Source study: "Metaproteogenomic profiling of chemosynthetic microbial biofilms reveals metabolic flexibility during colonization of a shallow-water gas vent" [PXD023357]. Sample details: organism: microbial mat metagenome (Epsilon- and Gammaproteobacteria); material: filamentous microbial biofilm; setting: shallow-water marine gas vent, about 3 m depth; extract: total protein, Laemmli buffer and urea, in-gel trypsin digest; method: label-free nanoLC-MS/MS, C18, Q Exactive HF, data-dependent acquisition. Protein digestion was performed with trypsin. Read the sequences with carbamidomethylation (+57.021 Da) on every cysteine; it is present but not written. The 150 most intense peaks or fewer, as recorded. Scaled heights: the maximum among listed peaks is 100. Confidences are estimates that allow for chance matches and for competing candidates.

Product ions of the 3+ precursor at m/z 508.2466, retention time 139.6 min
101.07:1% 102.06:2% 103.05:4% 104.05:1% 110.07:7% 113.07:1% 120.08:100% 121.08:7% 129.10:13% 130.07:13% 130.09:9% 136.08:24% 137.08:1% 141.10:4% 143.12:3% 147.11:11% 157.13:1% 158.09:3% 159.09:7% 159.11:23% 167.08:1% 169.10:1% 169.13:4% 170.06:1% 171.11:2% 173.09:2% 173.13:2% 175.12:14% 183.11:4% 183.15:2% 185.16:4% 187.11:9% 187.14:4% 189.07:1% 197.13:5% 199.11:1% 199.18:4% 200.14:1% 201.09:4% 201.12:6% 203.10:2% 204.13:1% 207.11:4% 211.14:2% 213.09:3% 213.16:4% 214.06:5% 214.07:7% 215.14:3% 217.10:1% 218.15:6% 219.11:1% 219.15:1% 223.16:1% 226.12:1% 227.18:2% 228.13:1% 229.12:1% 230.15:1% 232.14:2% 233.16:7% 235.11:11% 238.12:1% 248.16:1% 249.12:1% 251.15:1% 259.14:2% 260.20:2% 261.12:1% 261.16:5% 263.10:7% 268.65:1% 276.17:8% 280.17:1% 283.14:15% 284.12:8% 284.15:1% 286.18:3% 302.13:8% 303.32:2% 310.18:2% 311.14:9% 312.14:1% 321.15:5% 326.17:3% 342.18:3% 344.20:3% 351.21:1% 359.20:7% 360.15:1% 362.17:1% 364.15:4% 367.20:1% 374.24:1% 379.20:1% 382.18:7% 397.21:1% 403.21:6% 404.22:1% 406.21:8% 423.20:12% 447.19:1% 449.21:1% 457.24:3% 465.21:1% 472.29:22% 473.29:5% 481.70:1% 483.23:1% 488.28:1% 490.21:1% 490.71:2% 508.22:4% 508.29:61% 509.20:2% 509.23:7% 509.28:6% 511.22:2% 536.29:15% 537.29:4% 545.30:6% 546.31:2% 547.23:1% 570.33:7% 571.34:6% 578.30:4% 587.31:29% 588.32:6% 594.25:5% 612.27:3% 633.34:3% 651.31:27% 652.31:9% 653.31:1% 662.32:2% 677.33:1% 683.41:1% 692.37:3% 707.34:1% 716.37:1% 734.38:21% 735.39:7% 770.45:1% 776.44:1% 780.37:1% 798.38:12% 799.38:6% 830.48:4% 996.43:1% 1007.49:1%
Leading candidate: FYAETLFDLM[Oxidation]TR - 99%
PTMs: oxidation on M10
Chemical formula: C70H103N15O21S
Backbone bonds with an ion: 10 of 11
Measured neutral mass: 1521.718 Da
Order not fixed by the main ion series: F1-Y2
Labelled peaks: 120.08 = immonium F, 587.31 = y5-CH4SO, 651.31 = y5, 136.08 = immonium Y, 472.29 = y4-CH4SO, 734.38 = y6-CH4SO, 536.29 = y4, 283.14 = a2, 175.12 = y1, 798.38 = y6, 423.20 = y3, 652.31 = y5 M+1, 311.14 = b2, 284.12 = internal-AET-H2O, 276.17 = y2, 302.13 = internal-AET, 359.20 = y3-CH4SO, 382.18 = b3, 735.39 = y6-CH4SO M+1, 121.08 = immonium F M+1, 588.32 = y5-CH4SO M+1, 799.38 = y6 M+1, 594.25 = b5-H2O, 473.29 = y4-CH4SO M+1, 364.15 = internal-YAE, 537.29 = y4 M+1, 158.09 = y1-NH3, 612.27 = b5, 511.22 = b4, 102.06 = immonium E, 259.14 = y2-NH3, 653.31 = y5 M+2, 780.37 = y6-H2O, 707.34 = b6-H2O, 483.23 = a4, 137.08 = immonium Y M+1, 284.15 = a2 M+1, 312.14 = b2 M+1, 104.05 = immonium M, 268.65 = y4(2+)